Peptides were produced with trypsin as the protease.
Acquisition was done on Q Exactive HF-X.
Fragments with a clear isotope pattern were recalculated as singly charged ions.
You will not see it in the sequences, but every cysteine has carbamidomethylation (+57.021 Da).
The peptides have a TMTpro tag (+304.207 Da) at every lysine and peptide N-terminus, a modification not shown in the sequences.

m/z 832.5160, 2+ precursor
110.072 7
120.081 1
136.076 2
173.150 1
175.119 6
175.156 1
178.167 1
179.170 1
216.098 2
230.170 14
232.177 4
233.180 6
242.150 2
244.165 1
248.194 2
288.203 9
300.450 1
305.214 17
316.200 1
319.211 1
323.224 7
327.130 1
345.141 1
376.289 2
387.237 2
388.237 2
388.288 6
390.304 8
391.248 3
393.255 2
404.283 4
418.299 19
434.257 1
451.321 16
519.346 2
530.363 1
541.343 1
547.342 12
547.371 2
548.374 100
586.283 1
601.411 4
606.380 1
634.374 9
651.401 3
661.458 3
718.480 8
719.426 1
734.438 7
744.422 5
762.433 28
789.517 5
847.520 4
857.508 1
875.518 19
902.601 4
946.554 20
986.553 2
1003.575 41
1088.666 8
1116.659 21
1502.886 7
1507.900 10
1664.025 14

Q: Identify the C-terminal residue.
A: Lysine, i.e. K.

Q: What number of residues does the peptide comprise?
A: It has 10 residues.

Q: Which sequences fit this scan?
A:
1) LESQLAGIPK - very strong

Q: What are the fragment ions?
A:
y2	548.374
b7	1003.575
b4	762.433
b8	1116.659
b6	946.554
b1	418.299
b5	875.518
whole tag	305.214
y1	451.321
precursor	1664.025
b2	547.342
b3	634.374
y4	718.480
a1	390.304
a8	1088.666
a4	734.438
y5	789.517
b4-18	744.422
a5	847.520
y6	902.601
y3	661.458
a2	519.346
int(SQ)	216.098
b7-17	986.553
int(QL)	242.150
a3	606.380
int(ESQ)	345.141
b5-18	857.508
int(ESQ-18)	327.130
y2-18	530.363

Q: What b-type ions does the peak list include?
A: b1, b2, b3, b4, b5, b6, b7 and b8.